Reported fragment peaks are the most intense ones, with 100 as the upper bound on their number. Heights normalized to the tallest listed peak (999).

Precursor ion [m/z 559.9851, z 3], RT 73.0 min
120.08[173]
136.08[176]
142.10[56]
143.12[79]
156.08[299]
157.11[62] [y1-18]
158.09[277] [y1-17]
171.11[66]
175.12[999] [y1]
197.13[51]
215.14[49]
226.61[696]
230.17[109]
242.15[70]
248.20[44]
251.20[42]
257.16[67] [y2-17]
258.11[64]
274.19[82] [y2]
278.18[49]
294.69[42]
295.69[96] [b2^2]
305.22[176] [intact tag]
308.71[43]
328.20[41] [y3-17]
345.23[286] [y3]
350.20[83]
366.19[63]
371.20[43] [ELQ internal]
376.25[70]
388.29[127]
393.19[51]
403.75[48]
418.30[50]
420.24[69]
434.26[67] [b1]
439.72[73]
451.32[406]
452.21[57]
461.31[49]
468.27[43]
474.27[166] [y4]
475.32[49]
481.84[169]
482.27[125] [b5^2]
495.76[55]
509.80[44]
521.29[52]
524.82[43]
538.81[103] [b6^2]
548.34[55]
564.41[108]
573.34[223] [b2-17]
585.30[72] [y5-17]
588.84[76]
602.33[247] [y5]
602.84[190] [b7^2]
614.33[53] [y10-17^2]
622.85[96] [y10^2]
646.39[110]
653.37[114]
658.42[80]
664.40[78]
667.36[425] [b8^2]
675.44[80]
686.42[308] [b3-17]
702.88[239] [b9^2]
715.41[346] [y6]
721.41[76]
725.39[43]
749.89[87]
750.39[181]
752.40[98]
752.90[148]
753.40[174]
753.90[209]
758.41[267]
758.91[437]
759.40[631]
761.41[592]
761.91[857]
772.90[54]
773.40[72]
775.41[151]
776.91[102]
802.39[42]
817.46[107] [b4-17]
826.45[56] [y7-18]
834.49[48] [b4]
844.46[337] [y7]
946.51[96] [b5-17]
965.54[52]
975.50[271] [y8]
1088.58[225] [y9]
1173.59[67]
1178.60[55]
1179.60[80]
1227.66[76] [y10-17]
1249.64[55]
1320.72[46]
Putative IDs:
1. [TMTpro]-ERLMELQEAVR, probability 0.99
Formula: C65[13C]7H125N19[15N]2O22S
Explained intensity: 40%
Bonds covered: 10 of 10
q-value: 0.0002
Neutral mass: 1676.933 Da
Order not fixed by the main ion series: none

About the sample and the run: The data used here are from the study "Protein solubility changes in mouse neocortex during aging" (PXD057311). The sample is from Mus musculus. Sample details: run type: fraction series; material: neocortex; fraction: basic pH fraction 64. The digesting enzyme was trypsin. Instrument: Orbitrap Exploris 480, HCD.